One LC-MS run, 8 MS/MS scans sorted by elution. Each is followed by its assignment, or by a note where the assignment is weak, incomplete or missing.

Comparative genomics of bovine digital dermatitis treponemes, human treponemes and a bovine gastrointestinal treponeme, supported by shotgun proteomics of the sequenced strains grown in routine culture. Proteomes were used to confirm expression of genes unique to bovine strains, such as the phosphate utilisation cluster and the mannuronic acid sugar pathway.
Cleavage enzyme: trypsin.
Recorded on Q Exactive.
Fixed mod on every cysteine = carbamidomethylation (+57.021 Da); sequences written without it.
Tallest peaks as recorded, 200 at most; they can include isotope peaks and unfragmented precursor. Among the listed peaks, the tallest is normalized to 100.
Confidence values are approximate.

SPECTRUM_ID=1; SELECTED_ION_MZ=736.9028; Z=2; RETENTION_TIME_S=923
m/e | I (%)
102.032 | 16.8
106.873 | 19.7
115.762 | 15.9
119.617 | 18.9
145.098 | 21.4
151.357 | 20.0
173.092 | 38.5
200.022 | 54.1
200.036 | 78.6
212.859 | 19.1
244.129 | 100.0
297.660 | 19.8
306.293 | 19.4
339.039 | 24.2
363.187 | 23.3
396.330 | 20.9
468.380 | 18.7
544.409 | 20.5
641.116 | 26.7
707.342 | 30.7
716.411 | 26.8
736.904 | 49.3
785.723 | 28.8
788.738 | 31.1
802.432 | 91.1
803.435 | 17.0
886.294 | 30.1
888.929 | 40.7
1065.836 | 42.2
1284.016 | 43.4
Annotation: a2 145.10, b2 173.09, b3 244.13, y3 363.19, precursor++ 736.90, y7 802.43, y7 isotope 803.44
Top hit: TAAVAEKPVKDTDK [90%]
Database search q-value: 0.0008
Protein match: Protein RecA (recA, A0A0B7H0C5)
Protein positions: 366-379

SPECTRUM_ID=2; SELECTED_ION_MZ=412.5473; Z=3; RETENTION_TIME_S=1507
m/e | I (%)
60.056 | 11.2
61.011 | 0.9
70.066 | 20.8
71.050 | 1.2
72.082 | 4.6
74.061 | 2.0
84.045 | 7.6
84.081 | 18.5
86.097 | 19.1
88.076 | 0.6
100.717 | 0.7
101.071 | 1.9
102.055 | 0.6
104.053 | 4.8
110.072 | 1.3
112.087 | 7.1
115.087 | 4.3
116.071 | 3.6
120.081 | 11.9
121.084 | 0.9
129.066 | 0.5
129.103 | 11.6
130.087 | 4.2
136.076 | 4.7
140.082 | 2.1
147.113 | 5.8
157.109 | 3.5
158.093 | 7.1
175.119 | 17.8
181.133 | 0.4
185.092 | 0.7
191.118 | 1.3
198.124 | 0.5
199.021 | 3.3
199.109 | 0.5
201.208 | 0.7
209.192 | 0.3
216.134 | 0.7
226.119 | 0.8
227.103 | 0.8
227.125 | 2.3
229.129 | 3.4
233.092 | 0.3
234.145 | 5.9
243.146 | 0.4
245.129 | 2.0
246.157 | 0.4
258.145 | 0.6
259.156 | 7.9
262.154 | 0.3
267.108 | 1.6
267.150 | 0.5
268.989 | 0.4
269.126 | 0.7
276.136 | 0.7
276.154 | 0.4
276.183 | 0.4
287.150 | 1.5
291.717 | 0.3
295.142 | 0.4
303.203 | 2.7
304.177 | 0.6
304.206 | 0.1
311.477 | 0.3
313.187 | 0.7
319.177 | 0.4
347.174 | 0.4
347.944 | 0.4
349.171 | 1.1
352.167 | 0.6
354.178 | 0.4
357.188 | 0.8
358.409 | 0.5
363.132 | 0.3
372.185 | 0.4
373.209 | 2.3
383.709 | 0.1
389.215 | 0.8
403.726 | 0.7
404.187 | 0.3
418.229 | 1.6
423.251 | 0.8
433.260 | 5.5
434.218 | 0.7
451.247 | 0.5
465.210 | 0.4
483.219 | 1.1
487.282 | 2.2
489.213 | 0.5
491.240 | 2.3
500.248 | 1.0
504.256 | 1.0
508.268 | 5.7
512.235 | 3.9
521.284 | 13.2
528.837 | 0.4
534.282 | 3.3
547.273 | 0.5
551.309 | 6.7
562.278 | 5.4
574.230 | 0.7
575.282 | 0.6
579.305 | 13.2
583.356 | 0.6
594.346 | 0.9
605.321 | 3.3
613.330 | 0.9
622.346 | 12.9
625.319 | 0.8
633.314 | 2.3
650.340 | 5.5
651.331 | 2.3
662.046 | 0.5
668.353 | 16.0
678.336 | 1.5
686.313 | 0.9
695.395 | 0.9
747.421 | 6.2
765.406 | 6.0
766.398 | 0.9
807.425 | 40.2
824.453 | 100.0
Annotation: imm P 70.07, imm V 72.08, y1++ 74.06, imm E-H2O 84.05, imm K-NH3 84.08, imm Q 101.07, imm E 102.06, imm F 120.08, imm F isotope 121.08, y1-H2O 129.10, y1-NH3 130.09, y1 147.11, b2-H2O 198.12, b2-NH3 199.11, b2 216.13, y3 303.20, y3 isotope 304.21, b3 313.19, y4 418.23, y5 547.27
Top hit: KSPFQTEDGVK [85%]
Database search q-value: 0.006
Protein match: UDP-N-acetylenolpyruvoylglucosamine reductase (murB, A0A0B7GRS9)
Protein positions: 183-193
Further peaks fit a co-eluting peptide: RFFGAAR [z=2] - y1 175.12, y2 246.16, b2 304.18, b3 451.25, b4 508.27, y5 521.28, b5 579.31, b6 650.34, y6 668.35

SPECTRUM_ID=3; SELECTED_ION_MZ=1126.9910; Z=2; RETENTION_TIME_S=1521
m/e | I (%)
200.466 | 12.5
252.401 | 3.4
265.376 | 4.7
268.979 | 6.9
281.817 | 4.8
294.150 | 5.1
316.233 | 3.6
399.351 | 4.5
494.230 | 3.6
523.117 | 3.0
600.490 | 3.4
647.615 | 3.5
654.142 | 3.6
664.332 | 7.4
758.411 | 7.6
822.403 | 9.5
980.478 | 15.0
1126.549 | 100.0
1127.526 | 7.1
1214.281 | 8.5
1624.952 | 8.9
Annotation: y2 294.15, y4 494.23, y6 664.33, y8-CH4SO 758.41, y8 822.40, y10 980.48
Top hit: SDQSGQQGDQNQSASAGLAEM[+15.9949]K [60%]

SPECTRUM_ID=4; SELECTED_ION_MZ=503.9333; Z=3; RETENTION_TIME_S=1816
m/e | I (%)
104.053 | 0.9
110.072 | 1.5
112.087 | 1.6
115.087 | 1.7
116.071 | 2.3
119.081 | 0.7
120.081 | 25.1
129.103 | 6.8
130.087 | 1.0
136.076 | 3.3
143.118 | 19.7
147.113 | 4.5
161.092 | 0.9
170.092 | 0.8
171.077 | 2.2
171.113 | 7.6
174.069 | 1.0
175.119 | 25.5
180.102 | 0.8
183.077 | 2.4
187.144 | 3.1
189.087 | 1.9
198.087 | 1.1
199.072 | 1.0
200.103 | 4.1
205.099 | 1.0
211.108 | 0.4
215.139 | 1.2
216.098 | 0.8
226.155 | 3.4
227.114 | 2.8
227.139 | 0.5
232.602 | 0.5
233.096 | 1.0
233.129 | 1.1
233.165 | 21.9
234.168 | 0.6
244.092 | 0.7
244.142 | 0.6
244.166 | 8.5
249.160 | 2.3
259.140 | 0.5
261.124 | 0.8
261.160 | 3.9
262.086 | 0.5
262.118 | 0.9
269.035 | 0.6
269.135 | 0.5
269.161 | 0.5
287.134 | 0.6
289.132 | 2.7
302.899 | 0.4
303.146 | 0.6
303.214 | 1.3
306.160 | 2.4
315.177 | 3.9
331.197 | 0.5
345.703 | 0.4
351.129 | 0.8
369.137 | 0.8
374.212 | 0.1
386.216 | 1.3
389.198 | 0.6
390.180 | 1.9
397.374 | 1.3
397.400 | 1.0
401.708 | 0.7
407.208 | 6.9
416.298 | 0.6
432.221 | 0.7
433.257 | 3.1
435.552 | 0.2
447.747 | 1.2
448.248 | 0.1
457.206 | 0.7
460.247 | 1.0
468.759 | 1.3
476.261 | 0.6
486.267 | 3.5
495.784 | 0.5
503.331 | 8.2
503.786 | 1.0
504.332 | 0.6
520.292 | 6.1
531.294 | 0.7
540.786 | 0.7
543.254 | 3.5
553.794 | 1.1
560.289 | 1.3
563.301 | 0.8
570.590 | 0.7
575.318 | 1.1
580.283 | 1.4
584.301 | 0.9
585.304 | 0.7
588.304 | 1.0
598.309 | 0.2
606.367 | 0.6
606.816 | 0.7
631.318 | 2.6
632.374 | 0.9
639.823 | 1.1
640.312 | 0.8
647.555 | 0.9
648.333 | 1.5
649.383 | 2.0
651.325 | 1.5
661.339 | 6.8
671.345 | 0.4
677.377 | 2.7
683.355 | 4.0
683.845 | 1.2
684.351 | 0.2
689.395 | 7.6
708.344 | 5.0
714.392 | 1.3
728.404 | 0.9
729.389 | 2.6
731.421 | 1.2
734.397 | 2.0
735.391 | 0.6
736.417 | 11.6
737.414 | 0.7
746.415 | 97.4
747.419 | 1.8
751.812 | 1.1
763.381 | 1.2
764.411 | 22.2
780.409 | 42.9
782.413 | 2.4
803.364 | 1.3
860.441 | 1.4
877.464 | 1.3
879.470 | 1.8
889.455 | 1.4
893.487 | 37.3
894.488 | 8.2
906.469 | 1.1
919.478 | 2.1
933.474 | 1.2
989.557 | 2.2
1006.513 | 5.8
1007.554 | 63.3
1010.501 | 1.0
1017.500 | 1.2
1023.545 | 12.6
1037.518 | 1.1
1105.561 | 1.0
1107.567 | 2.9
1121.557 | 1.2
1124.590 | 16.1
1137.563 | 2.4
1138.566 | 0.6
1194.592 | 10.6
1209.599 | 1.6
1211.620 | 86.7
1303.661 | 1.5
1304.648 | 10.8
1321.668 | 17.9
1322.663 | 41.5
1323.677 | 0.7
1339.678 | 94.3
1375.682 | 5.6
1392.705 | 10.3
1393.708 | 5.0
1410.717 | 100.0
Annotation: imm M 104.05, imm R-NH3 112.09, imm Y 136.08, a2 143.12, int(ST-CO) 161.09, int(ST-H2O) 171.08, b2 171.11, y1 175.12, int(IT-CO) 187.14, int(ST) 189.09, int(QS-H2O) 198.09, int(AQ) 200.10, int(TM-CO) 205.10, int(IT) 215.14, int(QS) 216.10, int(TM) 233.10, int(PY-CO) 233.13, int(SR) 244.14, int(PY) 261.12, int(AQS) 287.13, y2-NH3 289.13, y2 306.16, y3-H2O 389.20, y3-NH3 390.18, y3 407.21, int(STSR) 432.22, y7-NH3++ 460.25, y7++ 468.76, y4 520.29, y9-H2O++ 553.79, y11-H2O++ 661.34, y5 683.36, y6-NH3 763.38, y6 780.41, y7-NH3 919.48, y8-NH3 1006.51, y8 1023.55, y9-NH3 1107.57, y9 1124.59, y10-NH3 1194.59, y10 1211.62, y11-H2O 1321.67, y11-NH3 1322.66, y11-NH3 isotope 1323.68, y11 1339.68, y12-H2O 1392.71, y12-H2O isotope 1393.71, y12 1410.72
Top hit: VAQSTSRPYITMR [99%]
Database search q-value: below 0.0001
Protein match: Hemin-binding protein B (hbpB, A0A0B7H2C9)
Protein positions: 318-330
Further peaks fit a co-eluting peptide: LFGGESLKR [z=2] - b2 261.16, y2 303.21, y3 416.30, y4 503.33, y5 632.37, y6 689.40, y7 746.42, y8 893.49

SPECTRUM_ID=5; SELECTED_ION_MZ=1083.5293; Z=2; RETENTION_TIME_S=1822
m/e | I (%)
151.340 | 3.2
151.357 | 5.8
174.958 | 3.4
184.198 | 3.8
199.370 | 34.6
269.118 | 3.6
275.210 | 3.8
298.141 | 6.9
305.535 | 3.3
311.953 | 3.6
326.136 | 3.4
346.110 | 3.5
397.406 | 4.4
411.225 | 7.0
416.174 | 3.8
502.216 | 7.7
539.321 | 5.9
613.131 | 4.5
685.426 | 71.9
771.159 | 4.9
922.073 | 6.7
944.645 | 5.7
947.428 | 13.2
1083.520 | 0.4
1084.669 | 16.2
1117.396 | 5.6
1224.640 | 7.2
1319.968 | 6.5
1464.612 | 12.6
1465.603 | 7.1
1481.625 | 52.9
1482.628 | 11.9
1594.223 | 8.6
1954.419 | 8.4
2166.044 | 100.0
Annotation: y2 275.21, int(PAE) 298.14, int(PAEL) 411.23, b4 502.22, int(PAELK) 539.32, y6 685.43, y10 1224.64, b13-NH3 1464.61, b13-NH3 isotope 1465.60, b13 1481.63, b13 isotope 1482.63, precursor 2166.04
Top hit: KEEDAGPTNHWTDPAELKK [60%]

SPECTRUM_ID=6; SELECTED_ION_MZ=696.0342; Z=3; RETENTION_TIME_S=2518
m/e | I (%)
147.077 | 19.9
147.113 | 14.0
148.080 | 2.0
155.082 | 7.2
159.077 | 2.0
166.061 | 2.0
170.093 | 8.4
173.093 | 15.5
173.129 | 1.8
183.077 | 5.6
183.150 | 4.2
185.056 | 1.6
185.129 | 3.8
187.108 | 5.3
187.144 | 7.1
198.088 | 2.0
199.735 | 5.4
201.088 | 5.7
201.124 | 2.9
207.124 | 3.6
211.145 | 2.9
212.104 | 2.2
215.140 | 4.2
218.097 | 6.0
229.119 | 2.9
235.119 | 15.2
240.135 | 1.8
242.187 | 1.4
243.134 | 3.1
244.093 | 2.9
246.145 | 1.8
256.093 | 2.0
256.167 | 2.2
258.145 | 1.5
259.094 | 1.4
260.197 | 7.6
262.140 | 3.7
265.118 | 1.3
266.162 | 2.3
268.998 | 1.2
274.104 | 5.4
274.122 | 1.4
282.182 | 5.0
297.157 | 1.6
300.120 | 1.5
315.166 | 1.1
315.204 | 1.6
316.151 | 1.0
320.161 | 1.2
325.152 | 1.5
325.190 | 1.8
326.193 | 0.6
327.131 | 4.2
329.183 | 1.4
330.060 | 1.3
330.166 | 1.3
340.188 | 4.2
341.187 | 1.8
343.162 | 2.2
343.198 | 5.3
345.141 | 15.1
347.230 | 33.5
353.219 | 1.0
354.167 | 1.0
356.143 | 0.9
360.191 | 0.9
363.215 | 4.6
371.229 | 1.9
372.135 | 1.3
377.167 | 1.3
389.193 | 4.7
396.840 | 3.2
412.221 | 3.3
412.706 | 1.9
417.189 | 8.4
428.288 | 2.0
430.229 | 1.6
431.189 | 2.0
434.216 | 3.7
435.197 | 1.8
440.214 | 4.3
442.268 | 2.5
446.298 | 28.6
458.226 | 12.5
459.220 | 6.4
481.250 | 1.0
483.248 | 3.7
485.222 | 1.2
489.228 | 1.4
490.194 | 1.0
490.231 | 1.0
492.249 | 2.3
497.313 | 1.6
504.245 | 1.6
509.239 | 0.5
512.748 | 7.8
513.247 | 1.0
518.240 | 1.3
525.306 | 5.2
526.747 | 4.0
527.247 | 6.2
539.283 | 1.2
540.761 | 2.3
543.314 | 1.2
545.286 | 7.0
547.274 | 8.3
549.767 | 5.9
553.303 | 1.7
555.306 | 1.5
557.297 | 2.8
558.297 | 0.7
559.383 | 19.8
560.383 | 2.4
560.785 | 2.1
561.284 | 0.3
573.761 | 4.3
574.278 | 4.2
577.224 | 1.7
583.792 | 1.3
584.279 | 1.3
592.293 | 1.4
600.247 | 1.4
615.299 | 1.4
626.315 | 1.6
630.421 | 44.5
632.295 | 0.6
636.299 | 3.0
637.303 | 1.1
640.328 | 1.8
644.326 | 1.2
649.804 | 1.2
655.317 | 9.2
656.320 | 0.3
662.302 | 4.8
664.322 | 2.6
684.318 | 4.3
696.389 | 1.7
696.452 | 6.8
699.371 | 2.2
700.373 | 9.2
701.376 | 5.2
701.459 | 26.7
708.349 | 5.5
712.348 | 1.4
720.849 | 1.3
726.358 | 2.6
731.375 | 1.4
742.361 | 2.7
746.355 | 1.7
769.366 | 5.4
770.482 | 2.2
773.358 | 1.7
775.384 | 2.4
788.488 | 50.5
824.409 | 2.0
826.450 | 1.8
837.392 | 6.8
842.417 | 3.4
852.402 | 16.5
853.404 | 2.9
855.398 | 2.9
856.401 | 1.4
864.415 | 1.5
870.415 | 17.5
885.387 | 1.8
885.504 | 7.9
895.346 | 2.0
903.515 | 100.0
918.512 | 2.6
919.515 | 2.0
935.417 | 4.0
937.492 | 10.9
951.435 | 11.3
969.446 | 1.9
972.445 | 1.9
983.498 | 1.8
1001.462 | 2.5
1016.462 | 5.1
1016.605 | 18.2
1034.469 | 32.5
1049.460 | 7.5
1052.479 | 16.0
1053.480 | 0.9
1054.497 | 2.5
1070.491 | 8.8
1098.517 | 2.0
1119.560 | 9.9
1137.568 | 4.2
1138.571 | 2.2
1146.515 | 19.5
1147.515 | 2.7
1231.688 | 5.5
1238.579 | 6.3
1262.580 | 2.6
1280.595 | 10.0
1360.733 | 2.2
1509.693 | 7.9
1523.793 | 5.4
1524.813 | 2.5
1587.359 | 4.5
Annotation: y1 147.11, int(GT) 159.08, a2 173.09, int(SL-CO) 173.13, b2-H2O 183.08, int(AI) 185.13, int(VS) 187.11, b2 201.09, int(SL) 201.12, int(PH-CO) 207.12, y4-NH3++ 215.14, int(LD) 229.12, int(PH) 235.12, y2-H2O 242.19, int(EGG) 244.09, int(DSA-H2O) 256.09, int(AAI) 256.17, y2 260.20, int(HK) 266.16, int(DSA) 274.10, int(LDS) 316.15, int(GGTL) 329.18, int(TLD) 330.17, int(SAAI) 343.20, int(EGGT) 345.14, y3 347.23, int(PHK) 363.22, int(AIVS) 371.23, b4-H2O 417.19, y4-H2O 428.29, b4 435.20, y4 446.30, b9++ 485.22, b10-H2O++ 526.75, b5-H2O 545.29, y5 559.38, y5 isotope 560.38, b11++ 592.29, y6 630.42, b12++ 649.80, int(PHKYE) 655.32, int(PHKYE) isotope 656.32, b13-H2O++ 684.32, y7 701.46, b6-H2O 708.35, int(PHKYEG) 712.35, b6 726.36, y8-H2O 770.48, y8 788.49, y16++ 826.45, b7-H2O 837.39, b7 855.40, b7 isotope 856.40, y9-H2O 885.50, y9 903.52, b9-H2O 951.44, b9 969.45, y10 1016.61, b10-H2O 1052.48, b10-H2O isotope 1053.48, b10 1070.49, y13 1231.69, b12-H2O 1280.60, y14 1360.73, b15-H2O 1509.69, y15 1523.79
Top hit: EAPHKYEGGTLDSAAIVSLK [99%]
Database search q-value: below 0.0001

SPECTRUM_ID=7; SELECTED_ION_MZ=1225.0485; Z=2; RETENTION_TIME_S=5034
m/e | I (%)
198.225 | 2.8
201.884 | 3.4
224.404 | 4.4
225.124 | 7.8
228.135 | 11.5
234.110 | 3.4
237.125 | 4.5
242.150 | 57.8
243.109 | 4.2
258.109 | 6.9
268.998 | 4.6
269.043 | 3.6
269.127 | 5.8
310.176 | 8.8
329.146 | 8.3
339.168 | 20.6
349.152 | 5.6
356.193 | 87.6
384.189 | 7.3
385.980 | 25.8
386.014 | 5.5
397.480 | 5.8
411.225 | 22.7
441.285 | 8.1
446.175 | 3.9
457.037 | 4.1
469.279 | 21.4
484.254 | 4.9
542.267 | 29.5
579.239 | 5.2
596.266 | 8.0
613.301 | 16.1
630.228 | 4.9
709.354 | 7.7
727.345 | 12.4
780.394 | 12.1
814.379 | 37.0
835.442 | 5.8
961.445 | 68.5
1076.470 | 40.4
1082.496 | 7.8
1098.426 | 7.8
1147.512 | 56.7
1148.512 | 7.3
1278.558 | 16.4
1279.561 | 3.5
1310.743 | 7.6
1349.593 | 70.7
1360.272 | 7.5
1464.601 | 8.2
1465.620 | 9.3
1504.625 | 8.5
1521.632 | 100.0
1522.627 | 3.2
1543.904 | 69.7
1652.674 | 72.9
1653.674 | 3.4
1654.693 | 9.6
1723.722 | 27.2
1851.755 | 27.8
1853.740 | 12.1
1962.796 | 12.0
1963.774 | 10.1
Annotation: b2-NH3 225.12, int(NL) 228.14, b2 242.15, int(QN) 243.11, int(QE) 258.11, y2 310.18, int(QEA) 329.15, b3-NH3 339.17, int(FSN) 349.15, b3 356.19, y3 411.23, a4 441.29, b4 469.28, int(QNLQ) 484.25, y4 542.27, y5-NH3 596.27, y5 613.30, b6-NH3 709.35, y6 727.35, b7-NH3 780.39, y7 814.38, y8 961.45, y9 1076.47, b10-H2O 1082.50, y10 1147.51, y10 isotope 1148.51, y11 1278.56, y11 isotope 1279.56, y12 1349.59, y13 1464.60, y14-NH3 1504.63, y14 1521.63, y14 isotope 1522.63, y15 1652.67, y15 isotope 1653.67, y16 1723.72, y18-H2O 1962.80, y18-NH3 1963.77
Top hit: LQNLQEAMGDAMADFSNAMTYK [99%]
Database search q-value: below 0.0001
Protein match: AMP-binding enzyme (FUT82_16200, A0A0B7GZZ9)
Protein positions: 503-524

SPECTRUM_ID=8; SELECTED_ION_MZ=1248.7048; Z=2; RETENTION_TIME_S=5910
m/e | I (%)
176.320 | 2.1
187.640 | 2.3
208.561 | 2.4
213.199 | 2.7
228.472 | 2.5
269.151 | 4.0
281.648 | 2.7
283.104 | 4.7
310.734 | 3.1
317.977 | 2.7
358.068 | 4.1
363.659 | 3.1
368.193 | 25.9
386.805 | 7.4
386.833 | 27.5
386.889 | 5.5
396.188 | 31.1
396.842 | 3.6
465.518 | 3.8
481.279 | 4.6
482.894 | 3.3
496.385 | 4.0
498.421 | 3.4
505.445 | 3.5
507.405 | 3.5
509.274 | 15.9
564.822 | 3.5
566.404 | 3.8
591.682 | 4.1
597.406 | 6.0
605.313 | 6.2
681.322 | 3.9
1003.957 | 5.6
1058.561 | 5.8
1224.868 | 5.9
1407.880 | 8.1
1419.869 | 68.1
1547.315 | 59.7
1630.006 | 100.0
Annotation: b3 283.10, a4 368.19, b4 396.19, a5 481.28, b5 509.27, y5 597.41, b7 681.32, y14 1419.87, y16 1630.01
Top hit: [-17.0265]-QGNIIDGWPIPAAAITAVQPLVIR [90%]
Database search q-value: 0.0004